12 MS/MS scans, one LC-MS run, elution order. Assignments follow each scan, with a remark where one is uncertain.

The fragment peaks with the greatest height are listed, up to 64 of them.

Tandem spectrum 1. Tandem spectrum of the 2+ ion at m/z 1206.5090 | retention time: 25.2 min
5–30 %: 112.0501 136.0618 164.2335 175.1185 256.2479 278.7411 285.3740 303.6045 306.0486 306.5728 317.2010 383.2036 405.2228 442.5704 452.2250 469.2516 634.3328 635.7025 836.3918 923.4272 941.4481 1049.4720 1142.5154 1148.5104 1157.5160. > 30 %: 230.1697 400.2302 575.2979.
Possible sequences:
1. [TMT6plex]-SSGNSSSSGSGSGSTSAGSSS[Phospho]PGAR [0.70]
2. [TMT6plex]-SSGNSSSSGS[Phospho]GSGSTSAGSSSPGAR [0.05]
Precursor neutral mass: 2411.003 Da
Ion assignments, assuming the first:
ion	m/z
y1	175.1185
whole tag	230.1697
b1	317.2010
y4-NH3	383.2036
y4	400.2302
y5-H3PO4	469.2516
b4	575.2979
b7	836.3918
b8	923.4272
b10-H2O	1049.4720
prec-H3PO4++	1157.5160

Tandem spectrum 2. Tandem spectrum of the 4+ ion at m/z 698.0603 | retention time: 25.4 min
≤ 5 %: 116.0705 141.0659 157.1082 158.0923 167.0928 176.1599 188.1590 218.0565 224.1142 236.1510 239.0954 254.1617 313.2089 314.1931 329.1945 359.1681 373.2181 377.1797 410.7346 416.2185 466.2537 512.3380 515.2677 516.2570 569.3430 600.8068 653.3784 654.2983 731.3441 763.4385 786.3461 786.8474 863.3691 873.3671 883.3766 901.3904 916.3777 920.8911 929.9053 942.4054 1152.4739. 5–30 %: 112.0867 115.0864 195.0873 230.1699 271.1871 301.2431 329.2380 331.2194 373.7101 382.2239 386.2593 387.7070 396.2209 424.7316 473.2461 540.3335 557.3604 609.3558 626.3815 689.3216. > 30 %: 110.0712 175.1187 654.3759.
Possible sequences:
1. [TMT6plex]-VGPGNHGTEGSGGERHSDTDS[Phospho]DRR [0.30]
2. [TMT6plex]-VGPGNHGTEGSGGERHSDT[Phospho]DSDRR [0.25]
3. [TMT6plex]-VGPGNHGT[Phospho]EGSGGERHSDTDSDRR [0.15]
4. [TMT6plex]-VGPGNHGTEGSGGERHS[Phospho]DTDSDRR [0.10]
Precursor neutral mass: 2788.212 Da
Ion assignments, assuming the first:
ion	m/z
Imm-H	110.0712
Imm-R-NH3	112.0867
y1-H2O	157.1082
y1-NH3	158.0923
internal-HG-CO	167.0928
y1	175.1187
internal-HG	195.0873
whole tag	230.1699
a1	301.2431
y2-H2O	313.2089
y2-NH3	314.1931
b1	329.2380
y2	331.2194
b2	386.2593
b6-NH3++	387.7070
b6++	396.2209
b7-NH3++	416.2185
b7++	424.7316
b8-H2O++	466.2537
a4	512.3380
y4-H3PO4	515.2677
b4	540.3335
a5	626.3815
b5	654.3759
y6-H3PO4	731.3441

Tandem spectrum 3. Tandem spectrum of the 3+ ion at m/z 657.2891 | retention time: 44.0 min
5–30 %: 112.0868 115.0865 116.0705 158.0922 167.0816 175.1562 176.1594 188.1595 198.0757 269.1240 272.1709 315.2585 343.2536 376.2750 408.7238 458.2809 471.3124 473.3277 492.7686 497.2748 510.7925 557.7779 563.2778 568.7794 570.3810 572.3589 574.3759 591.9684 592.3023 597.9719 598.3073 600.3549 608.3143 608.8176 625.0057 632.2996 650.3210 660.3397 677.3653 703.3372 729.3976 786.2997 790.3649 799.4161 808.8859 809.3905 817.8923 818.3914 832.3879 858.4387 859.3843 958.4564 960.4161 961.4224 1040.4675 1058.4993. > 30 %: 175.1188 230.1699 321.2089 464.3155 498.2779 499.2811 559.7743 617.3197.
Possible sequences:
1. [TMT6plex]-LDSDRVS[Phospho]SAS[Phospho]STAER [0.55]
2. [TMT6plex]-LDSDRVS[Phospho]S[Phospho]ASSTAER [0.35]
Precursor neutral mass: 1968.845 Da
Ion assignments, assuming the first:
ion	m/z
Imm-R-NH3	112.0868
y1-NH3	158.0922
y1	175.1188
whole tag	230.1699
a1	315.2585
b1	343.2536
b5++	408.7238
b2	458.2809
b7-H3PO4++	492.7686
y5	563.2778
y6-H3PO4	632.2996
b4	660.3397
y7-H3PO4	703.3372
y8-H3PO4	790.3649
b5-NH3	799.4161

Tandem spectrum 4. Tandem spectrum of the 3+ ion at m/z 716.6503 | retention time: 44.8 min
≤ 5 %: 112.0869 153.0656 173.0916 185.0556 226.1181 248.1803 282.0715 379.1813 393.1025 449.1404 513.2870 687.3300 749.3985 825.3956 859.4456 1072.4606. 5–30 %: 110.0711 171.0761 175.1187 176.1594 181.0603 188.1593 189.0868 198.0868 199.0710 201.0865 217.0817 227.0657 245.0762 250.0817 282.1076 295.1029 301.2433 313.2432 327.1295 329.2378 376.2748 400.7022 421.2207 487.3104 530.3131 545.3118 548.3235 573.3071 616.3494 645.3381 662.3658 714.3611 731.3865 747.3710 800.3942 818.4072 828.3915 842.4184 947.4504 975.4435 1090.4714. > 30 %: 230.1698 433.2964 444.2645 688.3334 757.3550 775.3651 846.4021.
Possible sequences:
1. [TMT6plex]-VDEDSAEDTQS[Phospho]NDGK[TMT6plex] [0.55]
2. [TMT6plex]-VDEDSAEDT[Phospho]QSNDGK[TMT6plex] [0.40]
Precursor neutral mass: 2146.929 Da
Ion assignments, assuming the first:
ion	m/z
internal-AE-CO	173.0916
internal-DT-CO	189.0868
internal-DT-H2O	199.0710
internal-AE	201.0865
internal-DT	217.0817
internal-DE-H2O	227.0657
whole tag	230.1698
internal-DE	245.0762
a1	301.2433
b1	329.2378
y1	376.2748
y2	433.2964
b2	444.2645
y3-H2O	530.3131
a3	545.3118
y3	548.3235
b3	573.3071
y4-NH3	645.3381
y4	662.3658
b4	688.3334
y5-H3PO4	731.3865
a5	747.3710
b5-H2O	757.3550
b5	775.3651
a6	818.4072
b6-H2O	828.3915
b6	846.4021
y6-H3PO4	859.4456
a7	947.4504
b7	975.4435
b8-H2O	1072.4606
b8	1090.4714

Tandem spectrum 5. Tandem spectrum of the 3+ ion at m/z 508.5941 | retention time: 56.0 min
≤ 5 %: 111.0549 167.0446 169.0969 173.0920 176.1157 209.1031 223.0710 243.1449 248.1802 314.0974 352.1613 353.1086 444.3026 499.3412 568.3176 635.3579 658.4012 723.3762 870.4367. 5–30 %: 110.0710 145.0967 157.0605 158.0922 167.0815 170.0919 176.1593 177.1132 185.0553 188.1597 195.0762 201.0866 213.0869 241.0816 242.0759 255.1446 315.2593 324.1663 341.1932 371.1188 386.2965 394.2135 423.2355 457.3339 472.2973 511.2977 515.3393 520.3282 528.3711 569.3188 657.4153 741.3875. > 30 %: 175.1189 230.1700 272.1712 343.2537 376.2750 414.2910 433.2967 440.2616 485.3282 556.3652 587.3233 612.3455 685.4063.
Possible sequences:
1. [TMT6plex]-LAAAEETAVS[Phospho]PR [0.99]
Mods: a TMT 6/10/11-plex tag on the N-terminus and phosphorylation on S10 | Molecular formula: C59[13C]4H108N16[15N]O24P | Mass error: +0.6 ppm | Explained intensity: 60% | Precursor neutral mass: 1522.760 Da | Stretches of unproven order: E6-S10
Ion assignments:
ion	m/z
internal-TA-CO	145.0967
y1-NH3	158.0922
internal-TA	173.0920
y1	175.1189
internal-AE	201.0866
whole tag	230.1700
y2-NH3	255.1446
y2	272.1712
a1	315.2593
y3-H3PO4	341.1932
b1	343.2537
a2	386.2965
b2	414.2910
y4-H3PO4	440.2616
a3	457.3339
b3	485.3282
y5-H3PO4	511.2977
a4	528.3711
b4	556.3652
y6-H3PO4	612.3455
a5	657.4153
b5	685.4063
y7-H3PO4	741.3875
y8-H3PO4	870.4367

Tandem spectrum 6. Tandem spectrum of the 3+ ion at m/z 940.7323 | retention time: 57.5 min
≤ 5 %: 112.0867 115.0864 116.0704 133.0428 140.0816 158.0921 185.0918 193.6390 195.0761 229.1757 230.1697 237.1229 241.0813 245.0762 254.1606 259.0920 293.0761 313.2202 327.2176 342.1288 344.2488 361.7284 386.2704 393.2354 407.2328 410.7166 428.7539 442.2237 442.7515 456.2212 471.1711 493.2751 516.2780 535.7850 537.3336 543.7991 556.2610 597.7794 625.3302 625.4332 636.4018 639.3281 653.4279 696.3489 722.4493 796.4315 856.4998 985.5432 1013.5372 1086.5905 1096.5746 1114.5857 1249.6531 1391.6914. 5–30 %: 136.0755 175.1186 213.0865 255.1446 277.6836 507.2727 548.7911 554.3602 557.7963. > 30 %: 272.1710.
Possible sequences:
1. [TMT6plex]-RVS[Phospho]VC[Carbamidomethyl]AETYNPDEEEEDTDPR [0.99]
Mods: a TMT 6/10/11-plex tag on the N-terminus, phosphorylation on S3 and carbamidomethylation on C5 | Molecular formula: C109[13C]4H176N30[15N]O49PS | Mass error: -1.6 ppm | Explained intensity: 76% | Precursor neutral mass: 2819.175 Da | Stretches of unproven order: V2-C5, A6-E7, T8-D19
Ion assignments:
ion	m/z
Imm-R-NH3	112.0867
Imm-C(cam)	133.0428
Imm-Y	136.0755
y1-NH3	158.0921
y1	175.1186
internal-PD-CO	185.0918
b1++	193.6390
internal-PD	213.0865
whole tag	230.1697
internal-EE-H2O	241.0813
internal-DE	245.0762
y2-H2O	254.1606
y2-NH3	255.1446
internal-EE	259.0920
y2	272.1710
b3-H3PO4++	277.6836
b4-H3PO4++	327.2176
internal-PDE	342.1288
b1	386.2704
b5-H3PO4++	407.2328
b6-H3PO4++	442.7515
b5++	456.2212
internal-PDEE	471.1711
b7-H3PO4++	507.2727
b3-H3PO4	554.3602
b7++	556.2610
b8-H3PO4++	557.7963
b8-H2O++	597.7794
b9-H3PO4++	639.3281
b4-H3PO4	653.4279
b10-H3PO4++	696.3489
b7-H3PO4	1013.5372
b8-H3PO4	1114.5857
b10-H3PO4	1391.6914

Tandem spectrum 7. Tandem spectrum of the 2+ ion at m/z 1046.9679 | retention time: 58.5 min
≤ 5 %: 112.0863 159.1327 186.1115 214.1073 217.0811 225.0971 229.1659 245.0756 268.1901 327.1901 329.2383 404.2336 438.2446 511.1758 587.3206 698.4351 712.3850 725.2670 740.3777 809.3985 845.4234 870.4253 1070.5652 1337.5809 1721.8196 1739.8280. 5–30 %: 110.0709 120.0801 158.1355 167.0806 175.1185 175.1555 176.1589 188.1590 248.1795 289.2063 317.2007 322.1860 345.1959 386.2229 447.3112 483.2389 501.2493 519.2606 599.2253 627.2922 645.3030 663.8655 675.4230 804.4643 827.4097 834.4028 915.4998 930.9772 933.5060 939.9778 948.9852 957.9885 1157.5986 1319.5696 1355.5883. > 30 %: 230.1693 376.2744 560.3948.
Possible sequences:
1. [TMT6plex]-SS[Phospho]DGS[Phospho]LSHEEDLAK[TMT6plex] [0.45]
2. [TMT6plex]-SSDGS[Phospho]LS[Phospho]HEEDLAK[TMT6plex] [0.35]
3. [TMT6plex]-SS[Phospho]DGSLS[Phospho]HEEDLAK[TMT6plex] [0.15]
Precursor neutral mass: 2091.921 Da
Ion assignments, assuming the first:
ion	m/z
Imm-H	110.0709
whole tag	230.1693
a1	289.2063
b1	317.2007
y1	376.2744
b2-H3PO4	386.2229
y2	447.3112
b3-H3PO4	501.2493
internal-HEED	511.1758
y3	560.3948
b3	599.2253
y4	675.4230
b5-H3PO4	725.2670
y5	804.4643
y6-H2O	915.4998
y6	933.5060
y7	1070.5652
y8	1157.5986

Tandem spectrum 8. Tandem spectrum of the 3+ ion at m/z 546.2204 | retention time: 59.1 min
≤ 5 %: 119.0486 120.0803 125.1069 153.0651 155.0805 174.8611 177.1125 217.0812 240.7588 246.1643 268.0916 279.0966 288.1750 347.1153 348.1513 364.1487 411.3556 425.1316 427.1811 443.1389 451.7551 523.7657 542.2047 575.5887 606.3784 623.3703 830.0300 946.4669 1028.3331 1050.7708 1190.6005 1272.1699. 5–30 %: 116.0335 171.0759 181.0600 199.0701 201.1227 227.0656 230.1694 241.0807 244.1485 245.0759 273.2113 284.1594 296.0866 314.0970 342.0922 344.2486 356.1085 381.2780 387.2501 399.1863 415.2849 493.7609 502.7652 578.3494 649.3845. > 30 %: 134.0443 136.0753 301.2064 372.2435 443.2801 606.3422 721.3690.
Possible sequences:
1. [TMT6plex]-AAAYDIS[Phospho]EDEED [0.99]
Mods: a TMT 6/10/11-plex tag on the N-terminus and phosphorylation on S7 | Molecular formula: C62[13C]4H99N13[15N]O32P | Mass error: +0.1 ppm | Explained intensity: 67% | Precursor neutral mass: 1635.639 Da | Stretches of unproven order: I6-E11
Ion assignments:
ion	m/z
y1-H2O	116.0335
y1	134.0443
Imm-Y	136.0753
whole tag	230.1694
y2-H2O	245.0759
a1	273.2113
internal-YD	279.0966
b1	301.2064
a2	344.2486
b2	372.2435
a3	415.2849
b3	443.2801
a4	578.3494
b4	606.3422
b5	721.3690

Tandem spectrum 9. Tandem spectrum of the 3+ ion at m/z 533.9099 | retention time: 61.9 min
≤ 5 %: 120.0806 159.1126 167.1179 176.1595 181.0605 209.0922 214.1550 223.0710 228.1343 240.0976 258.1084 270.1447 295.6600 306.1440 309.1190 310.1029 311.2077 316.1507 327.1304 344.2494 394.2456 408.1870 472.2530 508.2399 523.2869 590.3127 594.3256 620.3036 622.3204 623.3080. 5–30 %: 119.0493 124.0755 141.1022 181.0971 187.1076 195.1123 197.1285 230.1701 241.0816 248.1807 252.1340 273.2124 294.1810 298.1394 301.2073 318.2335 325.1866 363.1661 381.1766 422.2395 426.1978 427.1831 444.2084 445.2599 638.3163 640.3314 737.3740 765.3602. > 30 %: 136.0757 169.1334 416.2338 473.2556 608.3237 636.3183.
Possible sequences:
1. [TMT6plex]-ADGYEPPVQES[Phospho]V [0.99]
Mods: a TMT 6/10/11-plex tag on the N-terminus and phosphorylation on S11 | Molecular formula: C64[13C]4H104N14[15N]O27P | Mass error: +0.7 ppm | Explained intensity: 72% | Precursor neutral mass: 1598.708 Da | Stretches of unproven order: P6-V12
Ion assignments:
ion	m/z
Imm-Y	136.0757
internal-PP-CO	167.1179
internal-PV-CO	169.1334
y2-H3PO4	187.1076
internal-PP	195.1123
internal-PV	197.1285
internal-VQ	228.1343
whole tag	230.1701
internal-QE-H2O	240.0976
internal-QE	258.1084
a1	273.2124
internal-PPV	294.1810
b1	301.2073
y3-H3PO4	316.1507
internal-PVQ	325.1866
b2	416.2338
internal-PPVQ	422.2395
y4-H3PO4	444.2084
a3	445.2599
b3	473.2556
a4	608.3237
b4	636.3183
y6-H3PO4	640.3314
b5	765.3602

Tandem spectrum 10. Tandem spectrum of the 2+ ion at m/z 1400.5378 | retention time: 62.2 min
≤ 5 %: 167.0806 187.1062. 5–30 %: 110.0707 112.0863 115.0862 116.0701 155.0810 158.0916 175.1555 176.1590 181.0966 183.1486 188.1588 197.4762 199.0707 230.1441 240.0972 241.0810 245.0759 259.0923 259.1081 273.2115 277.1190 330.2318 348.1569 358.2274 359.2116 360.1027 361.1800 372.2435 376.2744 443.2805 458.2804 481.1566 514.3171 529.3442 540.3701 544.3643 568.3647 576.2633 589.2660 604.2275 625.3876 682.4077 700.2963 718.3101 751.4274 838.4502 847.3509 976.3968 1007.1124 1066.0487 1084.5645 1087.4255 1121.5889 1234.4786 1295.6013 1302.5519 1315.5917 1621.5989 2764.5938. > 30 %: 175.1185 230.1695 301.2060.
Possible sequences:
1. [TMT6plex]-AGPLGGS[Phospho]SY[Phospho]EEEEEEEEGGGGGER [0.55]
2. [TMT6plex]-AGPLGGSS[Phospho]Y[Phospho]EEEEEEEEGGGGGER [0.30]
3. [TMT6plex]-AGPLGGS[Phospho]S[Phospho]YEEEEEEEEGGGGGER [0.10]
Precursor neutral mass: 2799.061 Da
Ion assignments, assuming the first:
ion	m/z
Imm-R-NH3	112.0863
internal-GP	155.0810
y1-NH3	158.0916
y1	175.1185
whole tag	230.1695
internal-EE-H2O	241.0810
internal-EE	259.0923
a1	273.2115
b1	301.2060
a2	330.2318
b2	358.2274
y3	361.1800
a4	540.3701
b4	568.3647
y7	589.2660
b5	625.3876
b6	682.4077
y8-H2O	700.2963
y8	718.3101
b7-H3PO4	751.4274
y9	847.3509
y10	976.3968
y11-H2O	1087.4255
y12	1234.4786
y15	1621.5989

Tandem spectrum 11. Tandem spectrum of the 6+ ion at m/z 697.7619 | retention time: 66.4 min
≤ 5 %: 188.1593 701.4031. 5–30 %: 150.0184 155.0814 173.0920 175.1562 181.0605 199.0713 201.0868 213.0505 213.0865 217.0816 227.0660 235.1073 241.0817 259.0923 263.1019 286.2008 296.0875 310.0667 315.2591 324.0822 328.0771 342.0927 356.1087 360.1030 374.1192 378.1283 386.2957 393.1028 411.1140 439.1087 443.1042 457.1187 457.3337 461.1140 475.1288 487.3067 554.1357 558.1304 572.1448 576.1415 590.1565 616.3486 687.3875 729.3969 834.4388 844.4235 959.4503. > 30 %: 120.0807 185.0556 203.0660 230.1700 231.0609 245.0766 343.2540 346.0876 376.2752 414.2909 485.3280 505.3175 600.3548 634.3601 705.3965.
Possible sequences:
1. [TMT6plex]-LAADEDDDDDDEEDDDEDDDDDDFDDEEAEEK[TMT6plex] [0.90]
Mods: a TMT 6/10/11-plex tag on the N-terminus and a TMT 6/10/11-plex tag on K32 | Molecular formula: C158[13C]8H235N35[15N]2O89 | Mass error: +1.6 ppm | Explained intensity: 82% | Precursor neutral mass: 4180.528 Da | Stretches of unproven order: D8-E27
Ion assignments:
ion	m/z
Imm-F	120.0807
internal-EA-CO	173.0920
internal-EA	201.0868
internal-DD-CO	203.0660
internal-DE-CO	217.0816
internal-DE-H2O	227.0660
whole tag	230.1700
internal-DD	231.0609
internal-DF-CO	235.1073
internal-EE-H2O	241.0817
internal-DE	245.0766
internal-EE	259.0923
internal-DF	263.1019
a1	315.2591
internal-DED-H2O	342.0927
b1	343.2540
internal-DDD	346.0876
internal-DEE-H2O	356.1087
internal-DED	360.1030
internal-DEE	374.1192
y1	376.2752
internal-DDF	378.1283
a2	386.2957
b2	414.2909
a3	457.3337
internal-DDDD	461.1140
internal-DEDD	475.1288
b3	485.3280
y2-H2O	487.3067
y2	505.3175
b4	600.3548
y3-H2O	616.3486
y3	634.3601
y4-H2O	687.3875
a5	701.4031
y4	705.3965
b5	729.3969
y5	834.4388
b6	844.4235
b7	959.4503

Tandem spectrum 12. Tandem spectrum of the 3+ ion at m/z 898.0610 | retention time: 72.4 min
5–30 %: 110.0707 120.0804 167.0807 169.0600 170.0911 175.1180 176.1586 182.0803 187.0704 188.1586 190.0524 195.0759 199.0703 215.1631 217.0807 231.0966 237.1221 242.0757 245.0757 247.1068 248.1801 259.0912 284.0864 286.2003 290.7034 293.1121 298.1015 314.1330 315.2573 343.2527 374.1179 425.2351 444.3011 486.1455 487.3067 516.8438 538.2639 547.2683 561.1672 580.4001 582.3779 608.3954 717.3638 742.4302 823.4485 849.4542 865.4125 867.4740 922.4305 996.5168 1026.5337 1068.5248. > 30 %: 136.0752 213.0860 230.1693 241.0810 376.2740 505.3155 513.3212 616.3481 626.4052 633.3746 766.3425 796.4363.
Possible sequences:
1. [TMT6plex]-LTS[Phospho]IGS[Phospho]DEDEETETYQEK[TMT6plex] [0.80]
2. [TMT6plex]-LTS[Phospho]IGSDEDEET[Phospho]ETYQEK[TMT6plex] [0.10]
Precursor neutral mass: 2691.161 Da
Ion assignments, assuming the first:
ion	m/z
Imm-Y	136.0752
whole tag	230.1693
a1	315.2573
b1	343.2527
internal-EDE	374.1179
y1	376.2740
b2	444.3011
y2-H2O	487.3067
y2	505.3155
b3-H3PO4	513.3212
y3-NH3	616.3481
b4-H3PO4	626.4052
y3	633.3746
y4	796.4363
y6	1026.5337

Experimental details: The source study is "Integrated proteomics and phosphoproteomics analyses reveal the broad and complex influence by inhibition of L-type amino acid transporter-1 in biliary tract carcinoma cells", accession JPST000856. Material from Homo sapiens was analysed. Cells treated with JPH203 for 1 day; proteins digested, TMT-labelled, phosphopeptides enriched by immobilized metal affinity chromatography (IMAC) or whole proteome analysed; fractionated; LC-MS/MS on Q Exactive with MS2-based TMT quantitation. The sample: strain: KKU-100; material: biliary tract cancer cells; extract: IMAC phosphopeptide enrichment. Protein cleavage by trypsin. Instrument = Q Exactive.